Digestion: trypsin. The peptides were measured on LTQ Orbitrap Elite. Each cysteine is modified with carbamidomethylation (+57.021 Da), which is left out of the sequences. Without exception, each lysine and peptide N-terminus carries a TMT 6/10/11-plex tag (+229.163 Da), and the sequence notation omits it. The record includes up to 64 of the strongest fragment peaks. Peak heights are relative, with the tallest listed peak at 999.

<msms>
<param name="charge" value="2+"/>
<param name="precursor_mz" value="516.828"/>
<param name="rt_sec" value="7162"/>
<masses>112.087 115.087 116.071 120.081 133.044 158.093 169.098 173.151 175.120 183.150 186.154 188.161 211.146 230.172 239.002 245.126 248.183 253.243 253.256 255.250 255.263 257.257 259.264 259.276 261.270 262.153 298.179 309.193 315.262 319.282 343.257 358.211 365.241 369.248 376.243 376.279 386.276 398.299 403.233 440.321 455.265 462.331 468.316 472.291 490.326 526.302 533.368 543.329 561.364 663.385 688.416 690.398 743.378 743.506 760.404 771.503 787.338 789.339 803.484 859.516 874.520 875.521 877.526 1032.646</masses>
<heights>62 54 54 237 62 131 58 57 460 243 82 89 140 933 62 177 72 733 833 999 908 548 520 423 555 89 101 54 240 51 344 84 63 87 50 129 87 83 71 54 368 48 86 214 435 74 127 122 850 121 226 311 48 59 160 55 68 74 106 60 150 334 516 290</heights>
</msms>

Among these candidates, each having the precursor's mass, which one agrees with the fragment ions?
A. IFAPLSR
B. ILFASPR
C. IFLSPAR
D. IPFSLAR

A fits best.

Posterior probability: 0.95
Assigned peaks: 175.120 is y(1), 262.153 is y(2), 472.291 is y(4), 543.329 is y(5), 690.398 is y(6), 343.257 is b(1), 490.326 is b(2), 561.364 is b(3), 771.503 is b(5), 158.093 is y(1)-NH3, 245.126 is y(2)-NH3, 358.211 is y(3)-NH3, 455.265 is y(4)-NH3, 526.302 is y(5)-NH3, 315.262 is a(1), 462.331 is a(2), 533.368 is a(3), 743.506 is a(5), 1032.646 is precursor, 298.179 is int PLS, 112.087 is R-NH3 immonium, 120.081 is F immonium, 230.172 is intact tag